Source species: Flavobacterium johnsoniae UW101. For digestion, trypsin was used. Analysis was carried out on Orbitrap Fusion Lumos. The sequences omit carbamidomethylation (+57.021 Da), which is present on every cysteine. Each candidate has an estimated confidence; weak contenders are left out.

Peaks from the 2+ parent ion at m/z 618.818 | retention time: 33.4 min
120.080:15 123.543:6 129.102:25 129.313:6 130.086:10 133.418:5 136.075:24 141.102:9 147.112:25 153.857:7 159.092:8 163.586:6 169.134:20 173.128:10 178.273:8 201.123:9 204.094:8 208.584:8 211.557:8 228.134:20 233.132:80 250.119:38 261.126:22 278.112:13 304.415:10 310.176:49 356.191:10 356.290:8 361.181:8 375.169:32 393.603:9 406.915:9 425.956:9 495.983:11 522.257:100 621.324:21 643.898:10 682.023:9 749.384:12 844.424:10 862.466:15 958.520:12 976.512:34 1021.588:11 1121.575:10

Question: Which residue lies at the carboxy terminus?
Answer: Lysine, i.e. K.

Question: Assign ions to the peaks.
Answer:
m/z 147.112: y1
m/z 310.176: y2
m/z 522.257: y4
m/z 621.324: y5
m/z 749.384: y6
m/z 862.466: y7
m/z 976.512: y8
m/z 261.126: b2
m/z 375.169: b3
m/z 129.102: y1-H2O
m/z 130.086: y1-NH3
m/z 233.132: a2
m/z 228.134: int IN
m/z 356.191: int NLQ
m/z 136.075: Y immonium

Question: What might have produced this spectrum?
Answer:
* M[+15.9949]INLQVPDYK (0.99)

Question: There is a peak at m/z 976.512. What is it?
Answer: The m/z 976.512 peak is y8, meaning the last 8 residues (NLQVPDYK), charge 1+.

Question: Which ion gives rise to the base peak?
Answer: The peak at m/z 522.257 is y4: the last 4 residues (PDYK), charge 1+.

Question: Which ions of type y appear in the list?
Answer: y1, y2, y4, y5, y6, y7 and y8.

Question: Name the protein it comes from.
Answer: YD repeat protein (Fjoh_0606, A5FMC0), residues 1976 to 1985.